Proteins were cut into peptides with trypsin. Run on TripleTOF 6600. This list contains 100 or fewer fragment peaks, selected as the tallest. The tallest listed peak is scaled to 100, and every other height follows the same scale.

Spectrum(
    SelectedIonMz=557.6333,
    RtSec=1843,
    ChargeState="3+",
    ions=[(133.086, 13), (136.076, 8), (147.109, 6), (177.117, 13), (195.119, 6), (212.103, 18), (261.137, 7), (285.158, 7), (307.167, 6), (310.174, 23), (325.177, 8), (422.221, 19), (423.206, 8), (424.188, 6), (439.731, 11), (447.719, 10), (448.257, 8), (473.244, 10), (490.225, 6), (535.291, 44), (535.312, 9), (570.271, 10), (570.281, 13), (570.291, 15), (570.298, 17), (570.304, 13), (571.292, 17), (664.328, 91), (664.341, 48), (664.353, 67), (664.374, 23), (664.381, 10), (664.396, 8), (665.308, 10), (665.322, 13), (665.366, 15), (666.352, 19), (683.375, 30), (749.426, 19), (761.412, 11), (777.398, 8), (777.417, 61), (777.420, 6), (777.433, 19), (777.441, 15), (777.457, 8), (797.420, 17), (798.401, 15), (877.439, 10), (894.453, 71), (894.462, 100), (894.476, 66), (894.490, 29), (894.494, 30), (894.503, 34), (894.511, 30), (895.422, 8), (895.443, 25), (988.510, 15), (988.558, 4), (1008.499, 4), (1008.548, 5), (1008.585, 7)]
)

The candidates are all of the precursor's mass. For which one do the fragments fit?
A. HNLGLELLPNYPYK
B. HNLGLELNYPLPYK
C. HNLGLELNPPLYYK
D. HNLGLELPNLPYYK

Candidate D: HNLGLELPNLPYYK. Compare the matched b and y ions: 8 for A, 7 for B, 10 for C and 12 for D.

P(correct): 99%
Peak identities: 136.076 Y immonium | 147.109 y1 | 285.158 NLG internal | 310.174 y2 | 422.221 b4 | 424.188 PYY internal | 473.244 y3 | 535.291 b5 | 570.291 y4 | 664.341 b6 | 666.352 y5-NH3 | 683.375 y5 | 749.426 a7 | 777.420 b7 | 797.420 y6 | 877.439 y7-NH3 | 894.476 y7 | 988.510 b9